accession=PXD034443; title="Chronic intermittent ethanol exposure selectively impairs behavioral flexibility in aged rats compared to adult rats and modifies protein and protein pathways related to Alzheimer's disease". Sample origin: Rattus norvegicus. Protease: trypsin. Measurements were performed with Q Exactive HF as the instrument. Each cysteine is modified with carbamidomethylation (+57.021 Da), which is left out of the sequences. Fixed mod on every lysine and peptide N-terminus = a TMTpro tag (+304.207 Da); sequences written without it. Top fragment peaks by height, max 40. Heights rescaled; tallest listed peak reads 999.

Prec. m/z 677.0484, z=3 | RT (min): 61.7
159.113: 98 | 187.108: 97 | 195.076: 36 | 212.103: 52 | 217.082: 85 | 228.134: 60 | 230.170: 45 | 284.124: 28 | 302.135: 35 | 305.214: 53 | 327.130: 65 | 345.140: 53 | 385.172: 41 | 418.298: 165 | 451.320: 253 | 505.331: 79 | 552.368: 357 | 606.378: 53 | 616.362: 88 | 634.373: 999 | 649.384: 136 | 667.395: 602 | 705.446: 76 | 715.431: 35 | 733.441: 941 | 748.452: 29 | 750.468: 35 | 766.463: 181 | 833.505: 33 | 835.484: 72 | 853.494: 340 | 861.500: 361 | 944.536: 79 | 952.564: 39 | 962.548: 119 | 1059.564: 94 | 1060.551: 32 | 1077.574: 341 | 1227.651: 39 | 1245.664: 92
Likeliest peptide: ISEVQTDVSVDTK
Reliability: very high
Close rivals: n/a
Mods: only the fixed ones | Elemental formula: C75[13C]14H151N17[15N]4O31 | Calculated mass: 2028.1236 Da | Precursor error: -0.1 ppm | Explained intensity: 96% | Protein: Twinfilin-1 (Twf1, Q5RJR2) | Location: 159-171 | Species: Rattus norvegicus | Order not shown by the fragments: none
Peaks accounted for:
159.113: 98 <int. VS-CO> | 187.108: 97 <int. VS> | 195.076: 36 <?> | 212.103: 52 <?> | 217.082: 85 <int. SE> | 228.134: 60 <int. VQ> | 230.170: 45 <?> | 284.124: 28 <int. DVS-H2O> | 302.135: 35 <int. DVS> | 305.214: 53 <intact tag> | 327.130: 65 <int. QTD-H2O> | 345.140: 53 <int. QTD> | 385.172: 41 <?> | 418.298: 165 <b_1> | 451.320: 253 <y_1> | 505.331: 79 <b_2> | 552.368: 357 <y_2> | 606.378: 53 <a_3> | 616.362: 88 <b_3-H2O> | 634.373: 999 <b_3> | 649.384: 136 <y_3-H2O> | 667.395: 602 <y_3> | 705.446: 76 <a_4> | 715.431: 35 <b_4-H2O> | 733.441: 941 <b_4> | 748.452: 29 <y_4-H2O> | 750.468: 35 <?> | 766.463: 181 <y_4> | 833.505: 33 <a_5> | 835.484: 72 <y_5-H2O> | 853.494: 340 <y_5> | 861.500: 361 <b_5> | 944.536: 79 <b_6-H2O> | 952.564: 39 <y_6> | 962.548: 119 <b_6> | 1059.564: 94 <b_7-H2O> | 1060.551: 32 <b_7-NH3> | 1077.574: 341 <b_7> | 1227.651: 39 <?> | 1245.664: 92 <b_9-H2O>